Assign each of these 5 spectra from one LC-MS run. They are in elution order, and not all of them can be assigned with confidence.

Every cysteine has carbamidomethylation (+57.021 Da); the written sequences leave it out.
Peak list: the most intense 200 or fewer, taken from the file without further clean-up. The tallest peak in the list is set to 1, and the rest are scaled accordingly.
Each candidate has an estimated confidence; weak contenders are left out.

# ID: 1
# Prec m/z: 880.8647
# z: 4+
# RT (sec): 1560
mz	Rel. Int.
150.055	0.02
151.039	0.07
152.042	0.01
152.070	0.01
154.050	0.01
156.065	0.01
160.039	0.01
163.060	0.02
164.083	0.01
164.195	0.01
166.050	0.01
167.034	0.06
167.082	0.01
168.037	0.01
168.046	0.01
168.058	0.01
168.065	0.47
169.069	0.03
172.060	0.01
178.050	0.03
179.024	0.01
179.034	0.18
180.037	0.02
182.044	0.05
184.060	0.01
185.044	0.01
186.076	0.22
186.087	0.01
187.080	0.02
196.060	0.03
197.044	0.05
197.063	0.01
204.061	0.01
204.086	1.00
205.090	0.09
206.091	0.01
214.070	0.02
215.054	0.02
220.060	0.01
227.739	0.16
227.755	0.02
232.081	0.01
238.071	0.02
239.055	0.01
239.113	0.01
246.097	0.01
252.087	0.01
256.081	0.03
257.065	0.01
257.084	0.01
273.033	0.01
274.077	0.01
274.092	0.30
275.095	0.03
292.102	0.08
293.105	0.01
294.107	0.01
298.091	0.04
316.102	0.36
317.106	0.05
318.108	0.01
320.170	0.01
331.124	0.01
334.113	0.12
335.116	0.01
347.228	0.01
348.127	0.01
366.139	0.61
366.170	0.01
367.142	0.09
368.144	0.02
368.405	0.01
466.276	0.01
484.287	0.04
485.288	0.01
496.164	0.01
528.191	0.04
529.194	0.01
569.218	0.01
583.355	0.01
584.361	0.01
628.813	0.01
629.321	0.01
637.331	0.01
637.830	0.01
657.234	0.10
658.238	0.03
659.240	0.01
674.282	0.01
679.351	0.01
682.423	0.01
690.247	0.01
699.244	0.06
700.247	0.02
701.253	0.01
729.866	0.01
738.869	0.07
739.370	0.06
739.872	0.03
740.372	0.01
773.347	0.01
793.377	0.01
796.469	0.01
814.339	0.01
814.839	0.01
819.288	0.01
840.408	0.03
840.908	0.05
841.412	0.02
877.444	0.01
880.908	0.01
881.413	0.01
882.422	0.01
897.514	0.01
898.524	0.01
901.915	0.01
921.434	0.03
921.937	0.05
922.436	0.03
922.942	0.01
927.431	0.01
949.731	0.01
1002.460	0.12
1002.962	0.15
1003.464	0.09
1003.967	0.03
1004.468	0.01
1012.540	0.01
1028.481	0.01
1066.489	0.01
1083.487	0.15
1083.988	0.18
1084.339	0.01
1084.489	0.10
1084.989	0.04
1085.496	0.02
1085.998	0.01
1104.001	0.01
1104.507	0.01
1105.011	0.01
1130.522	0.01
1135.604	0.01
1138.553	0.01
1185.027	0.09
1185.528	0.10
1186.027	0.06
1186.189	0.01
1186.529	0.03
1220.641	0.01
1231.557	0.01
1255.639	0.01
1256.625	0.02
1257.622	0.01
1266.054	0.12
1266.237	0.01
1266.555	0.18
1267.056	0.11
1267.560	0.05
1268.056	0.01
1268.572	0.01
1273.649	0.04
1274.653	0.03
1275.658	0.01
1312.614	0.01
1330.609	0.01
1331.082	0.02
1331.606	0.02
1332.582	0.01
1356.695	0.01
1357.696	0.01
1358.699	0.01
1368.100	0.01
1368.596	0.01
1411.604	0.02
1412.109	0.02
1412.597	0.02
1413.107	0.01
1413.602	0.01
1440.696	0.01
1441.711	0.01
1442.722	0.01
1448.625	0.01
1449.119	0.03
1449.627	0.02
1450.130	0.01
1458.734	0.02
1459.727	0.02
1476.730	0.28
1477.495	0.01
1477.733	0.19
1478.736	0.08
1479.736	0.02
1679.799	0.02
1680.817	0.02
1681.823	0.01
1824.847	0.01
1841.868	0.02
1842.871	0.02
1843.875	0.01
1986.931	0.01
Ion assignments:
| m/z | ion |
|---|---|
| 484.287 | y4 |
| 583.355 | y5 |
| 897.514 | y8 |
| 466.276 | y4-H2O |
| 168.065 | HexNAc-2H2O |
| 186.076 | HexNAc-H2O |
| 204.086 | HexNAc |
| 274.092 | NeuAc-H2O |
| 292.102 | NeuAc |
| 366.139 | HexHexNAc |
| 528.191 | Hex2HexNAc |
| 657.234 | HexHexNAcNeuAc |
| 738.869 | Y1 2+ |
| 840.408 | Y2 2+ |
| 921.434 | Y3 2+ |
| 1002.460 | Y4 2+ |
| 1083.487 | Y5 2+ |
| 1273.649 | Y0 |
| 1476.730 | Y1 |
| 1679.799 | Y2 |
| 1841.868 | Y3 |
| 239.113 | int(HT) |
| 331.124 | int(NDT) |
| 169.069 | HexNAc-2H2O iso1 |
| 187.080 | HexNAc-H2O iso1 |
| 205.090 | HexNAc iso1 |
| 206.091 | HexNAc iso2 |
| 275.095 | NeuAc-H2O iso1 |
| 293.105 | NeuAc iso1 |
| 294.107 | NeuAc iso2 |
| 367.142 | HexHexNAc iso1 |
| 368.144 | HexHexNAc iso2 |
| 485.288 | y4 iso1 |
| 529.194 | Hex2HexNAc iso1 |
| 584.361 | y5 iso1 |
| 658.238 | HexHexNAcNeuAc iso1 |
| 659.240 | HexHexNAcNeuAc iso2 |
| 739.370 | Y1 2+ iso1 |
| 739.872 | Y1 2+ iso2 |
| 740.372 | Y1 2+ iso3 |
| 840.908 | Y2 2+ iso1 |
| 841.412 | Y2 2+ iso2 |
| 898.524 | y8 iso1 |
| 921.937 | Y3 2+ iso1 |
| 922.436 | Y3 2+ iso2 |
| 922.942 | Y3 2+ iso3 |
| 1002.962 | Y4 2+ iso1 |
| 1003.464 | Y4 2+ iso2 |
| 1003.967 | Y4 2+ iso3 |
| 1083.988 | Y5 2+ iso1 |
| 1084.489 | Y5 2+ iso2 |
| 1084.989 | Y5 2+ iso3 |
| 1274.653 | Y0 iso1 |
| 1275.658 | Y0 iso2 |
| 1477.733 | Y1 iso1 |
| 1478.736 | Y1 iso2 |
| 1479.736 | Y1 iso3 |
| 1842.871 | Y3 iso1 |
| 1843.875 | Y3 iso2 |
Putative IDs: {"FN(HexNAc5Hex4NeuAc2)DTNVVHTVK selected as M+1": "very likely"}
PTMs: an N-glycan of composition HexNAc5Hex4NeuAc2 on N2
Theoretical neutral mass: 3518.4452 Da
Explained intensity: 63%
Observed mass: 3519.430 Da (M+1 peak)

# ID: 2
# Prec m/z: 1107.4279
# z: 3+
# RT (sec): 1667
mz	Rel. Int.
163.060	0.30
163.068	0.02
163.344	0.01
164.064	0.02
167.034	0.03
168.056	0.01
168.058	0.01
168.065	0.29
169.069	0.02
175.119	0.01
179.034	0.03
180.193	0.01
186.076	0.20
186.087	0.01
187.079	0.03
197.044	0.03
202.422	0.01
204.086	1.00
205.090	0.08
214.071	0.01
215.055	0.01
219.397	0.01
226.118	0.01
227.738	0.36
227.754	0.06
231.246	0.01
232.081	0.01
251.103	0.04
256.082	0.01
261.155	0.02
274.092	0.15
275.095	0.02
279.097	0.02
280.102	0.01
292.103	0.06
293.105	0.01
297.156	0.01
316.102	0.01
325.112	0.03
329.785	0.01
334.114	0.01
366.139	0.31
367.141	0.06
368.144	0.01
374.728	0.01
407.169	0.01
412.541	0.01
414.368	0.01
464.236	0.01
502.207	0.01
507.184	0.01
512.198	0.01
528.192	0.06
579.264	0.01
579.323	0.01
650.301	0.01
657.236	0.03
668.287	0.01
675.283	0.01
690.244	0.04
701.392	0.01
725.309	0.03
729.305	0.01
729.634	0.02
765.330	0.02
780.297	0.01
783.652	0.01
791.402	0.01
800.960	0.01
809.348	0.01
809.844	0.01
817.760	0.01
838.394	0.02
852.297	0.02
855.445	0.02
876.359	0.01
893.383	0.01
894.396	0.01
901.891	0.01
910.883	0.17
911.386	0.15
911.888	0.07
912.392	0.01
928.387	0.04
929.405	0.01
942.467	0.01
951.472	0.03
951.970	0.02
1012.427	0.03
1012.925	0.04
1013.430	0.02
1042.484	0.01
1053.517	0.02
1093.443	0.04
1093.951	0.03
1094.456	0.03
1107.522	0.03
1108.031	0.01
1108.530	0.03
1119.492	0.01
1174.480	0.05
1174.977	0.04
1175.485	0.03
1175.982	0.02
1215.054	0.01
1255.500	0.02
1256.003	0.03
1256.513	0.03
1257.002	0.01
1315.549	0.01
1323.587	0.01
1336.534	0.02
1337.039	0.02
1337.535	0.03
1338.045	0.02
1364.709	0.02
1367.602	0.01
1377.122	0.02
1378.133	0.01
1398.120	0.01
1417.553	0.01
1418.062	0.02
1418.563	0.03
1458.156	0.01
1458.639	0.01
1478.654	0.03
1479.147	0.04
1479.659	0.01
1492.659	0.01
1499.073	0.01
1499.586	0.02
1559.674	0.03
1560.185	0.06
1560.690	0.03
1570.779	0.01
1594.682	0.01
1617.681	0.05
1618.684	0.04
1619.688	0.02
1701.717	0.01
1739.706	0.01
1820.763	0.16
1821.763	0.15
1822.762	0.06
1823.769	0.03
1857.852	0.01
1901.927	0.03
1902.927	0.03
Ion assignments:
| m/z | ion |
|---|---|
| 261.155 | y2 |
| 725.309 | y6 |
| 838.394 | y7 |
| 951.472 | y8 |
| 279.097 | b2 |
| 893.383 | b8 |
| 876.359 | b8-NH3 |
| 251.103 | a2 |
| 168.065 | HexNAc-2H2O |
| 186.076 | HexNAc-H2O |
| 204.086 | HexNAc |
| 366.139 | HexHexNAc |
| 528.192 | Hex2HexNAc |
| 675.283 | Y2 3+ |
| 729.305 | Y3 3+ |
| 809.348 | Y0 2+ |
| 910.883 | Y1 2+ |
| 1012.427 | Y2 2+ |
| 1093.443 | Y3 2+ |
| 1174.480 | Y4 2+ |
| 1255.500 | Y5 2+ |
| 1617.681 | Y0 |
| 1820.763 | Y1 |
| 169.069 | HexNAc-2H2O iso1 |
| 187.079 | HexNAc-H2O iso1 |
| 205.090 | HexNAc iso1 |
| 367.141 | HexHexNAc iso1 |
| 368.144 | HexHexNAc iso2 |
| 729.634 | Y3 3+ iso1 |
| 809.844 | Y0 2+ iso1 |
| 911.386 | Y1 2+ iso1 |
| 911.888 | Y1 2+ iso2 |
| 912.392 | Y1 2+ iso3 |
| 1012.925 | Y2 2+ iso1 |
| 1013.430 | Y2 2+ iso2 |
| 1093.951 | Y3 2+ iso1 |
| 1094.456 | Y3 2+ iso2 |
| 1174.977 | Y4 2+ iso1 |
| 1175.485 | Y4 2+ iso2 |
| 1175.982 | Y4 2+ iso3 |
| 1256.003 | Y5 2+ iso1 |
| 1256.513 | Y5 2+ iso2 |
| 1618.684 | Y0 iso1 |
| 1619.688 | Y0 iso2 |
| 1821.763 | Y1 iso1 |
| 1822.762 | Y1 iso2 |
| 1823.769 | Y1 iso3 |
Putative IDs: {"DYGGNCLIYDADNK carrying about 1703 Da of N-glycan of unsettled composition": "very likely"}
Observed mass: 3319.262 Da

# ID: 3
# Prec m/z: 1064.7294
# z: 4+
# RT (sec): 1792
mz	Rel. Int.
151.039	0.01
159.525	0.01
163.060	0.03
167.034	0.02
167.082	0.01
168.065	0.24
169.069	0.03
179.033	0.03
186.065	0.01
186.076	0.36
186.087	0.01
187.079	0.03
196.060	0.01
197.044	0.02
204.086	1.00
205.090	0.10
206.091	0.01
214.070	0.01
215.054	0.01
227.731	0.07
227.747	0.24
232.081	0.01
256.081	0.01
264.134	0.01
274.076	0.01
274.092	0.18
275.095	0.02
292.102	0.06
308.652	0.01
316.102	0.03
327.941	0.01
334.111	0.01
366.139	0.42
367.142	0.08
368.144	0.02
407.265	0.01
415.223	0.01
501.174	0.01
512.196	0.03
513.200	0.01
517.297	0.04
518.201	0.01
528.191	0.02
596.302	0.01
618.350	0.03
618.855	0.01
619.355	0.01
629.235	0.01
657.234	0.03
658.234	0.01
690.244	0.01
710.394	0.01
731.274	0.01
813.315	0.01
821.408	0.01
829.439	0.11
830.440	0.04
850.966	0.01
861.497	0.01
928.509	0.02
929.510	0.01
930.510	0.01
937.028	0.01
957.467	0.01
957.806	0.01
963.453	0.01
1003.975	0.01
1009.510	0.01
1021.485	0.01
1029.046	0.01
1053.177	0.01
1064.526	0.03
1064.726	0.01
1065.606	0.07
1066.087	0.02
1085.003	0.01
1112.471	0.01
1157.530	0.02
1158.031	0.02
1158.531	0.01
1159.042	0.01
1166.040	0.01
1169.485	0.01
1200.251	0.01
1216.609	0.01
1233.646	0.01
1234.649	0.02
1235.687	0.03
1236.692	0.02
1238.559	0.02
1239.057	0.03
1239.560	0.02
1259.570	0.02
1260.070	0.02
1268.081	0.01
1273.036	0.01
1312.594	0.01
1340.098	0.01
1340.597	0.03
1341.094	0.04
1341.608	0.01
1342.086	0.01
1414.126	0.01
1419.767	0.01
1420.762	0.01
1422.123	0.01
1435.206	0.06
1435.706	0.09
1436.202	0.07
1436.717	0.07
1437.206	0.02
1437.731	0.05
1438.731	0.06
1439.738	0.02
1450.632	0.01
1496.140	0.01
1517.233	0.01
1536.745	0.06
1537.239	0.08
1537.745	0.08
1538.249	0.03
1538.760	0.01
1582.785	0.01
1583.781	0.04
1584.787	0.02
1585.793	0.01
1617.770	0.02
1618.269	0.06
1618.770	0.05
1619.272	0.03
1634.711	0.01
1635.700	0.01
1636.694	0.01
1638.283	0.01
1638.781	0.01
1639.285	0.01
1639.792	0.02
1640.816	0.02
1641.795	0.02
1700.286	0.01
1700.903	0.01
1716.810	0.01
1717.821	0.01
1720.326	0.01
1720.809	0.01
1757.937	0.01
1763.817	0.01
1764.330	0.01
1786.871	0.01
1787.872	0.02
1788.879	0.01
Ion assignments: -
Putative IDs: unassigned
Observed mass: 4254.888 Da

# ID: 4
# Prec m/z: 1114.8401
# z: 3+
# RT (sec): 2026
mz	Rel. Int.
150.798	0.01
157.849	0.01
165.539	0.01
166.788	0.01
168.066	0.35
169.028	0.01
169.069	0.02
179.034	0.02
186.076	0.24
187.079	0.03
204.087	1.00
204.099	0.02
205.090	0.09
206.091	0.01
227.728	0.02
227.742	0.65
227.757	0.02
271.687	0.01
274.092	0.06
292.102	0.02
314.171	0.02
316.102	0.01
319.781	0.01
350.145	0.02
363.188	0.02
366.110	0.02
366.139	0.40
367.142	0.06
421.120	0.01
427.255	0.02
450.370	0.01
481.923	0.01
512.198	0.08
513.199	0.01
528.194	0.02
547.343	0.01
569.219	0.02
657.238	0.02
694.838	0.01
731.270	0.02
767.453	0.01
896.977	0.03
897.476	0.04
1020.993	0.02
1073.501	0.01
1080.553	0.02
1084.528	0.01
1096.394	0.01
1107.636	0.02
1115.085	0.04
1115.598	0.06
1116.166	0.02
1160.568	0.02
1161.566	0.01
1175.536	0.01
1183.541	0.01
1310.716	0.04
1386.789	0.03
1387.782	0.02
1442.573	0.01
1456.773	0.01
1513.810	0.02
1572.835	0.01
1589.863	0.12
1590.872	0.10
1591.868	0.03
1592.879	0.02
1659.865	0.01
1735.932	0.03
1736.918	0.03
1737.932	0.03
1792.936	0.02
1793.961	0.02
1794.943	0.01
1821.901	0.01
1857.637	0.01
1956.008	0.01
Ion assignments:
| m/z | ion |
|---|---|
| 363.188 | y3 |
| 314.171 | b3 |
| 427.255 | b4 |
| 1107.636 | b11-H2O |
| 168.066 | HexNAc-2H2O |
| 186.076 | HexNAc-H2O |
| 204.087 | HexNAc |
| 366.139 | HexHexNAc |
| 512.198 | HexHexNAcFuc |
| 528.194 | Hex2HexNAc |
| 896.977 | Y2 2+ |
| 1386.789 | Y0 |
| 1589.863 | Y1 |
| 1735.932 | Y1+Fuc |
| 1792.936 | Y2 |
| 169.069 | HexNAc-2H2O iso1 |
| 187.079 | HexNAc-H2O iso1 |
| 205.090 | HexNAc iso1 |
| 206.091 | HexNAc iso2 |
| 367.142 | HexHexNAc iso1 |
| 513.199 | HexHexNAcFuc iso1 |
| 897.476 | Y2 2+ iso1 |
| 1387.782 | Y0 iso1 |
| 1590.872 | Y1 iso1 |
| 1591.868 | Y1 iso2 |
| 1592.879 | Y1 iso3 |
Putative IDs: {"VDVIVANLTVTDK carrying about 1956 Da of N-glycan of unsettled composition": "very likely"}
Observed mass: 3341.498 Da

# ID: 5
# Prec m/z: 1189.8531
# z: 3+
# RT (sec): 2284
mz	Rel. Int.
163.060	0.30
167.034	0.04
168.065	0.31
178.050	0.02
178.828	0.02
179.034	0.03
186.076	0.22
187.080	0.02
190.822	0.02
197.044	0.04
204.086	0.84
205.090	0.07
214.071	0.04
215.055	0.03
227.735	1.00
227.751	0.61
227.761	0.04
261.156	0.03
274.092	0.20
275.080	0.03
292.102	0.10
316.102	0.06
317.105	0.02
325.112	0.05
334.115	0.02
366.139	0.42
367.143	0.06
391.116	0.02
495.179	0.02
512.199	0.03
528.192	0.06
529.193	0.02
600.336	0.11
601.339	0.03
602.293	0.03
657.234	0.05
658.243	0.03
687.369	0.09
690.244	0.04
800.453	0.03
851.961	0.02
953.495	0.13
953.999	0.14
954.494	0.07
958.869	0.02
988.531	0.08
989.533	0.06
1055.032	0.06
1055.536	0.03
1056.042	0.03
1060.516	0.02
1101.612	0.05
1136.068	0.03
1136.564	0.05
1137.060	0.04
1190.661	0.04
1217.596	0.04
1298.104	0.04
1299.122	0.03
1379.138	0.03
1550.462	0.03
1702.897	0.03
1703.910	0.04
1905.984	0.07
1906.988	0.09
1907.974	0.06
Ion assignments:
| m/z | ion |
|---|---|
| 261.156 | y3 |
| 600.336 | y6 |
| 687.369 | y7 |
| 800.453 | y8 |
| 988.531 | y10 |
| 1101.612 | y11 |
| 275.080 | b2 |
| 602.293 | b5 |
| 168.065 | HexNAc-2H2O |
| 186.076 | HexNAc-H2O |
| 204.086 | HexNAc |
| 366.139 | HexHexNAc |
| 528.192 | Hex2HexNAc |
| 851.961 | Y0 2+ |
| 953.495 | Y1 2+ |
| 1055.032 | Y2 2+ |
| 1136.068 | Y3 2+ |
| 1298.104 | Y5 2+ |
| 1702.897 | Y0 |
| 1905.984 | Y1 |
| 187.080 | HexNAc-H2O iso1 |
| 205.090 | HexNAc iso1 |
| 367.143 | HexHexNAc iso1 |
| 529.193 | Hex2HexNAc iso1 |
| 601.339 | y6 iso1 |
| 953.999 | Y1 2+ iso1 |
| 954.494 | Y1 2+ iso2 |
| 989.533 | y10 iso1 |
| 1055.536 | Y2 2+ iso1 |
| 1056.042 | Y2 2+ iso2 |
| 1136.564 | Y3 2+ iso1 |
| 1137.060 | Y3 2+ iso2 |
| 1703.910 | Y0 iso1 |
| 1906.988 | Y1 iso1 |
Putative IDs: {"NCTLLLSTLSPELGGK with an N-glycan of about 1865 Da, composition not settled": "very likely"}
Observed mass: 3566.537 Da

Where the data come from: Proteins were subjected to digestion with trypsin. Fragmentation: HCD.